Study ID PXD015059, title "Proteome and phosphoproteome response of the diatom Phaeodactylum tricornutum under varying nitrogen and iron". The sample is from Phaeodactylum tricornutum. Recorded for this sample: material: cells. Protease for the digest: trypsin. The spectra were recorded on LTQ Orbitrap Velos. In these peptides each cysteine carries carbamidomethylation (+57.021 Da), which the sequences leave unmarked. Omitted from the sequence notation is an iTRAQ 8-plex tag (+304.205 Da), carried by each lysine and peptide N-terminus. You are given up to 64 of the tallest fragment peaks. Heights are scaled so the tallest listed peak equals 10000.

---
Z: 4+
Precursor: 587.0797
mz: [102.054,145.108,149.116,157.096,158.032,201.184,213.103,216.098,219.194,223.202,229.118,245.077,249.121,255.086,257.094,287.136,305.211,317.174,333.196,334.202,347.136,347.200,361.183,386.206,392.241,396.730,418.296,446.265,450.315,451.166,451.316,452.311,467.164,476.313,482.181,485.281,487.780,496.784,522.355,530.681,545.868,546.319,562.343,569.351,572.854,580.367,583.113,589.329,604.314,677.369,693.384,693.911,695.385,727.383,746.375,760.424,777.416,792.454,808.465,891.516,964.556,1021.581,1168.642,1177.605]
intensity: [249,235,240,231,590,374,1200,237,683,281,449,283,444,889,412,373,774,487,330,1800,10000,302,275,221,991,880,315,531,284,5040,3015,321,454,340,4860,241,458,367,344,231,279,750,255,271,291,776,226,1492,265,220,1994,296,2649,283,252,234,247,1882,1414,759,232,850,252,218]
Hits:
- SPGFVVTNAFGGVLDEK (near certain, 99%)
Modifications: only the fixed ones
Explained intensity: 32%
Bond coverage: 13 of 16
From protein: NAD(P)-binding domain-containing protein (PHATRDRAFT_10747, B7FUD8)
Organism: Phaeodactylum tricornutum
Identified fragments:
  451.32 y(1)+ +K
  580.37 y(2)+ +E
  695.39 y(3)+ +D
  808.47 y(4)+ +L
  964.56 y(6)+ +GV
  1021.58 y(7)+ +G
  1168.64 y(8)+ +F
  677.37 y(10)++ +NA
  777.42 y(12)++ +VT
  392.24 b(1)+ +S
  546.32 b(3)+ +PG
  693.38 b(4)+ +F
  792.45 b(5)+ +V
  891.52 b(6)+ +V
  562.34 y(2)-H2O+
  287.14 int TNA
  361.18 int FGGV
  102.05 E immonium
  305.21 tag ion